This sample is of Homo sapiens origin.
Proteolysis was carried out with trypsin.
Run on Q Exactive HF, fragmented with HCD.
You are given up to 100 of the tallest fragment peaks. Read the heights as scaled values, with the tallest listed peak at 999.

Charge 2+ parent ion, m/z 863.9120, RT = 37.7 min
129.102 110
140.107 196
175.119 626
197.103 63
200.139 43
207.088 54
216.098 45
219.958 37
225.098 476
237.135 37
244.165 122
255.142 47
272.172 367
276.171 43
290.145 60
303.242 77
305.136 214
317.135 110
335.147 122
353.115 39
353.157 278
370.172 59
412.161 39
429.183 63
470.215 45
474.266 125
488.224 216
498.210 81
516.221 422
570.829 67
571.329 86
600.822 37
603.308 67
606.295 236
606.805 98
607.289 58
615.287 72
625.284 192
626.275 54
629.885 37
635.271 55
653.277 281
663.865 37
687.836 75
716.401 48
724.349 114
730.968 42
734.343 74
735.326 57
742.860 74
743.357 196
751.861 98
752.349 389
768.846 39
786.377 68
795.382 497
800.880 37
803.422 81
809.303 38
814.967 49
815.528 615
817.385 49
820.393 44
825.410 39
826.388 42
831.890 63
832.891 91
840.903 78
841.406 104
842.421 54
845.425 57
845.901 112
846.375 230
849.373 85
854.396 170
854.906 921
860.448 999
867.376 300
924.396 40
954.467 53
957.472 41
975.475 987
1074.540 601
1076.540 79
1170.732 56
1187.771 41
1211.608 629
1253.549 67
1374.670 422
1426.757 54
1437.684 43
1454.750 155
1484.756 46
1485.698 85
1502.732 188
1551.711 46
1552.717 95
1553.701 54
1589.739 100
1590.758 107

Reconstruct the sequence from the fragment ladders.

The precursor has m/z 863.9120 and charge 2+, which gives a neutral mass of 1725.809 Da.

The y ladder begins at 19.018 (water plus a proton) and is read from the C-terminus:
y1 175.119: +156.101 = R
y2 290.145: +115.026 = D
y 474.266: +184.121 = a gap that fits A + L/I (order open)
y 603.308: +129.042 = E
y 716.401: +113.093 = L/I
y 803.422: +87.021 = S
y 860.448: +57.026 = G
y 975.475: +115.027 = D
y 1074.540: +99.065 = V
y 1211.608: +137.068 = H
y 1374.670: +163.062 = Y
y 1502.732: +128.062 = Q
What remains between the final y ion and the whole peptide (MH+)? 224.08 = a gap that fits H + S (order open)

b ions, from the N-terminus, starting at a proton (1.007):
b2 225.098: +224.091 = a gap that fits H + S (order open)
b3 353.157: +128.059 = Q
b4 516.221: +163.064 = Y
b5 653.277: +137.056 = H
b6 752.349: +99.072 = V
b7 867.376: +115.027 = D
b8 924.396: +57.020 = G
b 1253.549: +329.153 = a gap of unknown composition
b 1437.684: +184.135 = a gap that fits A + L/I (order open)
b 1552.717: +115.033 = D
Last b ion to MH+ minus water: 156.09 = R

That gives [224.091]QYHVDGSLE[184.135]DR; these steps do not settle the rest. Any L could be I.

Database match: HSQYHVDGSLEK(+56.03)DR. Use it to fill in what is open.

HS accounts for the 224.091 gap (calc. 224.091).
K(+56.03) accounts for the 184.135 gap (calc. 184.121).
Peptide mass: 1725.807 Da (calculated).

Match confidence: 0.90
Marked peaks: 175.119 (y1) | 290.145 (y2) | 474.266 (y3) | 603.308 (y4) | 716.401 (y5) | 803.422 (y6) | 860.448 (y7) | 975.475 (y8) | 1074.540 (y9) | 1211.608 (y10) | 606.295 (y10(2+)) | 1374.670 (y11) | 687.836 (y11(2+)) | 1502.732 (y12) | 751.861 (y12(2+)) | 1589.739 (y13) | 795.382 (y13(2+)) | 225.098 (b2) | 353.157 (b3) | 516.221 (b4) | 653.277 (b5) | 752.349 (b6) | 867.376 (b7) | 924.396 (b8) | 1253.549 (b11) | 1437.684 (b12) | 1552.717 (b13) | 842.421 (y7-H2O) | 957.472 (y8-H2O) | 1485.698 (y12-NH3) | 742.860 (y12-H2O(2+)) | 743.357 (y12-NH3(2+)) | 786.377 (y13-H2O(2+)) | 207.088 (b2-H2O) | 335.147 (b3-H2O) | 498.210 (b4-H2O) | 635.271 (b5-H2O) | 734.343 (b6-H2O) | 735.326 (b6-NH3) | 849.373 (b7-H2O) | 197.103 (a2) | 488.224 (a4) | 625.284 (a5) | 724.349 (a6) | 854.906 (p-H2O(2+)) | 216.098 (int SQ) | 237.135 (int HV)